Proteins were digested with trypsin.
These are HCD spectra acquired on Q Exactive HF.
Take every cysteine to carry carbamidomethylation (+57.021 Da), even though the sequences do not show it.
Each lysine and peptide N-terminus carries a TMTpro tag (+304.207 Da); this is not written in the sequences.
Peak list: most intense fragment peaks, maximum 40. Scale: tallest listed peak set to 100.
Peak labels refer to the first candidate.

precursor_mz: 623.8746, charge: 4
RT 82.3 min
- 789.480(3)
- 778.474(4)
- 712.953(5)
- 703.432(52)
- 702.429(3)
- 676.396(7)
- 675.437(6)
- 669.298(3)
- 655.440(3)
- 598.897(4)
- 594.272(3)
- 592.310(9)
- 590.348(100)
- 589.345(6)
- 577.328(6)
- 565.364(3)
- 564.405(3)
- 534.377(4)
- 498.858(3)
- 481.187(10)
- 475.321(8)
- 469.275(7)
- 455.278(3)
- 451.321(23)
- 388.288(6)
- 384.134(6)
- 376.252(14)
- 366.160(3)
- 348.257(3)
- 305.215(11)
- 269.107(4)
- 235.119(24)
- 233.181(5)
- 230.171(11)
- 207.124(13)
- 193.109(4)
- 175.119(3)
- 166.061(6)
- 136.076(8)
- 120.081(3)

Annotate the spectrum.
207.124  internal PH-CO
235.119  internal PH
269.107  internal HM
305.215  intact tag
348.257  a1
366.160  internal PHM
376.252  b1
384.134  internal HMD
451.321  y1
469.275  b6++
475.321  b2
481.187  internal PHMD
498.858  y3++
534.377  y4++
590.348  b3
592.310  b8++
594.272  internal PHMDI
598.897  y5++
655.440  y6++
675.437  a4
703.432  b4
712.953  y7++
778.474  y8++

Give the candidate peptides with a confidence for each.
AVDIPHMDIEALKK
How sure: secure
Not ruled out: none in contention

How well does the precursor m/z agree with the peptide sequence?
The calculated m/z comes out at 623.8736, for an error of +1.6 ppm.

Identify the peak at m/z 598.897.
Peak m/z 598.897 -> y5++: the last 5 residues (EALKK), charge 2+.